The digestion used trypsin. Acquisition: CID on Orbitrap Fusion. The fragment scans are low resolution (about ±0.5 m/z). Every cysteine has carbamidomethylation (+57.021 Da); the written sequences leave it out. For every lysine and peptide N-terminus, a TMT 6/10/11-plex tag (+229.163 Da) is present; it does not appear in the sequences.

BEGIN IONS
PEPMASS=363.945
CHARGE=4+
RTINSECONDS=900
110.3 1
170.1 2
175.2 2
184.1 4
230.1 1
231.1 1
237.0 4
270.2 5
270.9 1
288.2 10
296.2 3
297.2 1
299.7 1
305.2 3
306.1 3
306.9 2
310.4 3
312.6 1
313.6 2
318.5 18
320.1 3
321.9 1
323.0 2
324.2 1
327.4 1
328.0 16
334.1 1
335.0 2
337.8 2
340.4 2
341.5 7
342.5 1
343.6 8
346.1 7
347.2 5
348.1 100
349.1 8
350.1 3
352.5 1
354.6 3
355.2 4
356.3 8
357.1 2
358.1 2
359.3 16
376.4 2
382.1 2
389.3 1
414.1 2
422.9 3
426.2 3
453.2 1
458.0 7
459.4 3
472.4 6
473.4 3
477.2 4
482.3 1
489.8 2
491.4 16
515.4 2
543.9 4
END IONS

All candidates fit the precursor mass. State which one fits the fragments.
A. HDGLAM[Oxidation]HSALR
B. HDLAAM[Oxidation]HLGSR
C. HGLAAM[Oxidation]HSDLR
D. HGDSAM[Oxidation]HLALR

HGDSAM[Oxidation]HLALR, listed as D. Matches (b and y ions) = 11 for A, 7 for B, 14 for C and 19 for D.

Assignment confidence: very strong
Labelled peaks: 288.2 is y2+; 328.0 is b7+++; 359.3 is y3+; 472.4 is y4+; 473.4 is y4+ M+1; 491.4 is b7++; 543.9 is y10++